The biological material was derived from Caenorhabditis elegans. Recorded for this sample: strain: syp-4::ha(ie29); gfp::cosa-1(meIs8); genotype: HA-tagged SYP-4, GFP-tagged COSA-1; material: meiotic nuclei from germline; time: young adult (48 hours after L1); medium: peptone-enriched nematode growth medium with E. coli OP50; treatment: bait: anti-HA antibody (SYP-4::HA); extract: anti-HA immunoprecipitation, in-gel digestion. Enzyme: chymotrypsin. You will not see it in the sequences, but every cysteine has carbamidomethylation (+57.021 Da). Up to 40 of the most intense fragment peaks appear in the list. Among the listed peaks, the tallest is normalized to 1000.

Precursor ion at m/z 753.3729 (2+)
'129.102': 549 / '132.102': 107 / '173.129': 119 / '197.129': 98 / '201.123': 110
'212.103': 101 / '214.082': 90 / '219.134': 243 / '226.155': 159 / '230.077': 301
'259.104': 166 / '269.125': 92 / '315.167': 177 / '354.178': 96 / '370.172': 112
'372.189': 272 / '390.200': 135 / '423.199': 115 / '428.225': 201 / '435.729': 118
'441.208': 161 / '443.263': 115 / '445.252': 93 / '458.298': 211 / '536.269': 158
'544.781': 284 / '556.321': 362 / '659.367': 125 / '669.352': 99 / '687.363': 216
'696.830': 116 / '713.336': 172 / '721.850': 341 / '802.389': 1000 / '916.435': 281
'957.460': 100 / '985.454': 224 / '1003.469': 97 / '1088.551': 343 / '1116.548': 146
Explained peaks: 132.102: y(1) +L, 219.134: y(2) +S, 390.200: y(5) +GGG, 428.225: b(4), 556.321: b(5) +K, 687.363: b(6) +M, 802.389: b(7) +N[+0.9840], 916.435: b(8) +N, 1003.469: b(9) +S, 1116.548: b(10) +L, 201.123: y(2)-H2O, 315.167: y(4)-H2O, 372.189: y(5)-H2O, 269.125: b(2)-NH3, 669.352: b(6)-H2O, 985.454: b(9)-H2O, 659.367: a(6), 1088.551: a(10), 230.077: N[+0.9840]N internal, 259.104: GGGS internal
Proposed peptide: ERAAKMN[+0.9840]NSLGGGSL, 90%; or ERAAKMNN[+0.9840]SLGGGSL, 10%
The fragments leave the site open.
Modified residues: deamidation on N7
Formula: C60H104N20O23S
Error: +0.6 ppm
Bonds covered: 9 of 14
Source protein: ATP synthase subunit alpha, mitochondrial (atp-1, Q9XXK1)
Observed mass: 1504.731 Da